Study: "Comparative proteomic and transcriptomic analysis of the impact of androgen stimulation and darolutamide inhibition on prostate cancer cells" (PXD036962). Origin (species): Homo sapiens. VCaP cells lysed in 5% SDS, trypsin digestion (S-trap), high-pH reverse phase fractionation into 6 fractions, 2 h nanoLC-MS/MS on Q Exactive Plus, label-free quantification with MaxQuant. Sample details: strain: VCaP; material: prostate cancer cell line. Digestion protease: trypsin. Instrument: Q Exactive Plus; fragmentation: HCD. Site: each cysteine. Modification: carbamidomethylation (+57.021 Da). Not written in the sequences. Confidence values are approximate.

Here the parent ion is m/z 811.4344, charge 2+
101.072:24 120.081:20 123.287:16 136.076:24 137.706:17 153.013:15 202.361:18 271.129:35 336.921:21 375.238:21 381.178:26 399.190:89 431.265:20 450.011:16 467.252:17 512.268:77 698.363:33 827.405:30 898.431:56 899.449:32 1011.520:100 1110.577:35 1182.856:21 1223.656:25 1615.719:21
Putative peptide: [Formyl]-ELQLVLAEAHDSLR - very likely
Mods: formylation on the N-terminus; Formula: C70H116N20O24; Calculated monoisotopic mass: 1620.8471 Da; Cleavages seen: 8 of 13; Protein match: Microtubule cross-linking factor 2 (MTCL2, O94964); Location: 822-835; Observed mass: 1620.854 Da; Stretches of unproven order: E1-L2, A9-D11, S12-R14
Annotation: Q immonium 101.072, b2 271.129, y3 375.238, b3-H2O 381.178, b3 399.190, b4 512.268, y6 698.363, y7 827.405, y8 898.431, y9 1011.520, y10 1110.577, y11 1223.656